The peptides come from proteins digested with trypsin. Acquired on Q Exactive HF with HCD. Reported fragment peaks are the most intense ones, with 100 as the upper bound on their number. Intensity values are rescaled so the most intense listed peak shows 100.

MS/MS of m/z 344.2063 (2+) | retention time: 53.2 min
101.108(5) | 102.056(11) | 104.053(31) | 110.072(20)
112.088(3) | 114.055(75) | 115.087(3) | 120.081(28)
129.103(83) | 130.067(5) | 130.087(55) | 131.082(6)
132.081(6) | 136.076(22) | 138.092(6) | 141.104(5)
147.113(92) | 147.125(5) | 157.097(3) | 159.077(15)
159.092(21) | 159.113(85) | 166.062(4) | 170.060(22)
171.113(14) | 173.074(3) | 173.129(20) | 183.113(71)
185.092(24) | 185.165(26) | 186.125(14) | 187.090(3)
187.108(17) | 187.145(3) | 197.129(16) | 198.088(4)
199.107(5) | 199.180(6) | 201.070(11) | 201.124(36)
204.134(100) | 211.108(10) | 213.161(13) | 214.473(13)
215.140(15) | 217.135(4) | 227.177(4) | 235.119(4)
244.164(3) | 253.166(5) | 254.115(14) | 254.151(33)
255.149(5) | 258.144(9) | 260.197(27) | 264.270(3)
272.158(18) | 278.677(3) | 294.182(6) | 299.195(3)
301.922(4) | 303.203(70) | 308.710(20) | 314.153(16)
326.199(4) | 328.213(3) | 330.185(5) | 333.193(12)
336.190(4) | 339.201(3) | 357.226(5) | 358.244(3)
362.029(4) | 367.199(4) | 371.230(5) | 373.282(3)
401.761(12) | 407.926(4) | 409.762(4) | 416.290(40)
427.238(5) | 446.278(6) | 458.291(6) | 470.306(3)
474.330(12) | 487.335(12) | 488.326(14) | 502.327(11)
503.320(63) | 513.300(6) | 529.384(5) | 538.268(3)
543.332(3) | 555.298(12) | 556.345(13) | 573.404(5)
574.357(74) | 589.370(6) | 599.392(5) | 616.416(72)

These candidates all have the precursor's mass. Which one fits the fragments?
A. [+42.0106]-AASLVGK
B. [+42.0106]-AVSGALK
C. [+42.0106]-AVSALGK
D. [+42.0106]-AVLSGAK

A
Matched b and y ions stand at 8 for A, 4 for B, 4 for C and 3 for D.

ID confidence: 0.99
Ion assignments: {"y1+": 147.113, "y2+": 204.134, "y3+": 303.203, "y4+": 416.290, "y5+": 503.320, "y6+": 574.357, "b1+": 114.055, "b2+": 185.092, "y1-H2O+": 129.103, "y1-NH3+": 130.087, "y2-H2O+": 186.125, "y2-NH3+": 187.108, "y6-H2O+": 556.345, "y6-H2O++": 278.677, "b3-H2O+": 254.115, "b4-H2O+": 367.199, "a2+": 157.097, "internal-ASL-H2O": 254.151, "internal-ASL": 272.158, "internal-ASLV": 371.230, "K immonium": 101.108}